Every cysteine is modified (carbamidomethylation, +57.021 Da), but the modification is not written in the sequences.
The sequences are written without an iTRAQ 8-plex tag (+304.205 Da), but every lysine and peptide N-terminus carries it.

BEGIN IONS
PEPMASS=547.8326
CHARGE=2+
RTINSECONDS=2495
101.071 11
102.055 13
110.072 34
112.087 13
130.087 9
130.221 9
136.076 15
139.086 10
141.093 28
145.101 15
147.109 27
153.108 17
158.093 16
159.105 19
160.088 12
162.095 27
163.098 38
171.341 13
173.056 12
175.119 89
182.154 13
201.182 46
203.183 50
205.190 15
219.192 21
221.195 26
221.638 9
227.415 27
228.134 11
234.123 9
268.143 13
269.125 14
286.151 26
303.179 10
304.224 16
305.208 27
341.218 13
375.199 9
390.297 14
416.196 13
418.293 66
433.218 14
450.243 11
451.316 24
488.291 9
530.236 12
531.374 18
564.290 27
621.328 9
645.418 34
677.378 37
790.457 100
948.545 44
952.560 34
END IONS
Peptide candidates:
#1 ILNGAFR [fairly high]
Monoisotopic mass: 1093.6551 Da
Error: -4.0 ppm
Bonds covered: 4 of 6
Observed mass: 1093.651 Da
Order taken from the database: G4-F6
Identified fragments:
* 175.119 = y1
* 418.293 = b1
* 677.378 = y6
* 645.418 = b3
* 564.290 = y5
* 531.374 = b2
* 158.093 = y1-NH3
* 433.218 = y4-NH3
* 390.297 = a1
* 112.087 = immonium R-NH3
* 450.243 = y4

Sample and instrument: Sample: Capra hircus. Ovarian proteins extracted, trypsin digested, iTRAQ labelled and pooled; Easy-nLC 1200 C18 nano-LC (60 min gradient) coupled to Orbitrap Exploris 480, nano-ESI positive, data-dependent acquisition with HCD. Conditions of this sample: strain: Anhui white goat; material: ovary; itraq mix: prepubertal and pubertal ovaries. Proteins were cut into peptides with trypsin.